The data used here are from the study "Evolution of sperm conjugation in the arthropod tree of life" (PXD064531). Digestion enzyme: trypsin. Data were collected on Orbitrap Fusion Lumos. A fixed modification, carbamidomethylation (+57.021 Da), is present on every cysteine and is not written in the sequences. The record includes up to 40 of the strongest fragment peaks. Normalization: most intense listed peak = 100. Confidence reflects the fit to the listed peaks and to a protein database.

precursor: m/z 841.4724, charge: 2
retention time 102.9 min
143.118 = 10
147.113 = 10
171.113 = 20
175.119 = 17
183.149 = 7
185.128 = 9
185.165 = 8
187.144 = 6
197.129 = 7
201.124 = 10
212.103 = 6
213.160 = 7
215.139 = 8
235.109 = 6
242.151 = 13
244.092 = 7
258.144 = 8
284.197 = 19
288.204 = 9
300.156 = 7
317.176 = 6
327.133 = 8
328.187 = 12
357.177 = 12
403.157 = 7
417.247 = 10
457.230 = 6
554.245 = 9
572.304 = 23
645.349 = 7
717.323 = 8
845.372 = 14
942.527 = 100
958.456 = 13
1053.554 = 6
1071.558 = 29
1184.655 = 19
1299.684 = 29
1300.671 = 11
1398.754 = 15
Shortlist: {"AVIVDLEPTVIDEIR": "99%"}
Mods: none
Calculated monoisotopic mass: 1680.9298 Da
Matched intensity: 55%
Cleavages seen: 8 of 14
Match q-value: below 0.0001
Matched peaks: 175.119 = y_1 | 288.204 = y_2 | 417.247 = y_3 | 942.527 = y_8 | 1184.655 = y_10 | 1299.684 = y_11 | 1398.754 = y_12 | 171.113 = b_2 | 284.197 = b_3 | 1053.554 = y_9-H2O | 143.118 = a_2 | 185.165 = int(VI-CO) | 201.124 = int(TV) | 213.160 = int(VI) | 328.187 = int(IVD) | 457.230 = int(VDLE)